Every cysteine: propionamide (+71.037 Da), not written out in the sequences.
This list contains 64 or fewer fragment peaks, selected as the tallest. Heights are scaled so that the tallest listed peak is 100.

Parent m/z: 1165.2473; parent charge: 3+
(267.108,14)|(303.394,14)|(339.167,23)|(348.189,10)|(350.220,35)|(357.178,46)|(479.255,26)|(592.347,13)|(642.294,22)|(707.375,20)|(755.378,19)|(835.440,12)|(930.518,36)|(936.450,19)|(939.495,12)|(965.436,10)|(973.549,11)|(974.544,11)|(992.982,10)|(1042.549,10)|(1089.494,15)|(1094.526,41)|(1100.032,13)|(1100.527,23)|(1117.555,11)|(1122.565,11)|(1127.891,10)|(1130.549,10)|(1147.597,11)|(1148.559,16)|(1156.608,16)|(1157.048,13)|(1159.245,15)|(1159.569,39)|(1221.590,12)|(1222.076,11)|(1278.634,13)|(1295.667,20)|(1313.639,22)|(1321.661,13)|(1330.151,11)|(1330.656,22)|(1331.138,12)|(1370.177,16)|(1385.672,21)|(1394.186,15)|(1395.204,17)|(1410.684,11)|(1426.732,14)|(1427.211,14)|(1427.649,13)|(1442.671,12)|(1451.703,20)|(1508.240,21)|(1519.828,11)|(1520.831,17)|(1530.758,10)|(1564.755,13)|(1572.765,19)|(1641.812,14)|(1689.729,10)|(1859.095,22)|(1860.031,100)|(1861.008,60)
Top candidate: IVHELDQGQQLSSIGVELVDNELAILYMNSK + a calcium ion in place of two protons (+37.947 Da) (site open) - 90%
Neutral mass: 3492.720 Da
Fragment assignments: 348.189: y3, 642.294: y5, 755.378: y6, 939.495: y8, 1295.667: y11, 1410.684: y12, 1330.151: y24++, 1394.186: y25++, 1451.703: y26++, 1572.765: y28++, 1094.526: y29+++, 350.220: b3, 479.255: b4, 592.347: b5, 707.375: b6, 835.440: b7, 1148.559: b10, 936.450: b17++, 992.982: b18++, 1100.032: b20++, 1157.048: b21++, 1221.590: b22++, 1313.639: b24++, 1370.177: b25++, 1426.732: b26++, 1508.240: b27++, 1278.634: y11-NH3, 1321.661: y24-NH3++, 1385.672: y25-NH3++, 1442.671: y26-H2O++, 1130.549: b10-H2O, 1330.656: b12-H2O, 1564.755: b28-H2O++, 1159.245: precursor-H2O+++, 1159.569: precursor-NH3+++, 267.108: internal HE, 357.178: internal LDQ, 1100.527: b20++ isotope

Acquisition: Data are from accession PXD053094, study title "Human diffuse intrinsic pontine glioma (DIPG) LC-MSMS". Material from Homo sapiens was analysed. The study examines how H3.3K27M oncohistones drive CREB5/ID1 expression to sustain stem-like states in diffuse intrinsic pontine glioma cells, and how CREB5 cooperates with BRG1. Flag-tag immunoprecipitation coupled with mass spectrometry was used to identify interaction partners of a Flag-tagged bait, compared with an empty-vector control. Whole-cell lysates of DIPG cells immunoprecipitated with anti-Flag affinity gel, eluates run on SDS-PAGE, Coomassie-stained bands excised, in-gel digested and analysed by LC-MS/MS on a Q Exactive HF; database search against human UniProt at 1% FDR. Sample details: material: anti-Flag immunoprecipitate from whole-cell lysate; extract: Flag affinity pull-down, SDS-PAGE gel bands. Enzymatic digestion was performed using trypsin. The measurements used Q Exactive HF as the mass spectrometer and HCD for fragmentation.